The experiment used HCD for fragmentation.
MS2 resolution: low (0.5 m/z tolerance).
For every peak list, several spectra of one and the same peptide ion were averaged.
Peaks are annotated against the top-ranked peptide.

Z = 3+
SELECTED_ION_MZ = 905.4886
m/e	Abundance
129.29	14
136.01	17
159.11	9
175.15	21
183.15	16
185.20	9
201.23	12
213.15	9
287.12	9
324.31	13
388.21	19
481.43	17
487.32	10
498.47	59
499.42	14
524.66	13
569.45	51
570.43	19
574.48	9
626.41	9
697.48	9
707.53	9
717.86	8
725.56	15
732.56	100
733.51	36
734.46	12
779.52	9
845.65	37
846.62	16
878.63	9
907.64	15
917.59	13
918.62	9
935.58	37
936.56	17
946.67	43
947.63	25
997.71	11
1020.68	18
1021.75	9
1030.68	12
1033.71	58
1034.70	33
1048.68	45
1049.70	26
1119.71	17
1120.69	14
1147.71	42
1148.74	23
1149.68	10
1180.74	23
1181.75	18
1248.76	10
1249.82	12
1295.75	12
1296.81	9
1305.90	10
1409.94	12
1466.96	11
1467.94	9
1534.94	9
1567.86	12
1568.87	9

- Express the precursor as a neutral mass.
  M = (m/z − 1.00728) × 3 = 2713.444 Da.

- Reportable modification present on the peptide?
  No.

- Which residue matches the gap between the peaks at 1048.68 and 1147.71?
  The spacing comes out at 99.03. That corresponds to valine (V), residue mass 99.07.

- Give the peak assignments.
  y1 +R = 175.15 | y3++ +LI = 201.23 | y4 +P = 498.47 | y5 +A = 569.45 | y6 +Y = 732.56 | y7 +L = 845.65 | y8 +T = 946.67 | y9 +S = 1033.71 | y10 +F = 1180.74 | y11 +D = 1295.75 | y12 +N = 1409.94 | y13 +G = 1466.96 | y14 +T = 1567.86 | b5 = 626.41 | b9 = 1048.68 | b10 +V = 1147.71 | b10++ = 574.48 | b11 +T = 1248.76 | b12 +G = 1305.90 | b14 +ND = 1534.94 | y4-NH3 = 481.43 | b6-H2O = 707.53 | b8-H2O = 917.59 | b9-H2O = 1030.68 | a6 = 697.48 | a8 = 907.64 | a9 = 1020.68 | a10 = 1119.71 | b8 or b17++ = 935.58 | y4 isotope = 499.42 | y5 isotope = 570.43 | y6 isotope = 733.51 | y7 isotope = 846.62 | b8-H2O isotope = 918.62 | y8 isotope = 947.63 | y9 isotope = 1034.70 | b9 isotope = 1049.70 | b10 isotope = 1148.74 | y10 isotope = 1181.75 | y11 isotope = 1296.81 | y13 isotope = 1467.94 | y14 isotope = 1568.87

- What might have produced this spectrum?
  EENPRVPIIVTGNDFSTLYAPLIR - confident

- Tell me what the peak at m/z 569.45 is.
  The ion y5 gives the peak at m/z 569.45; it corresponds to the last 5 residues (APLIR), charge 1+.

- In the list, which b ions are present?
  b5, b9, b10, b11, b12 and b14.

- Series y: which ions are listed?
  y1, y3, y4, y5, y6, y7, y8, y9, y10, y11, y12, y13 and y14.

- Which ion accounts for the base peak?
  The ion observed at m/z 732.56 is y6. It represents the last 6 residues (YAPLIR), charge 1+.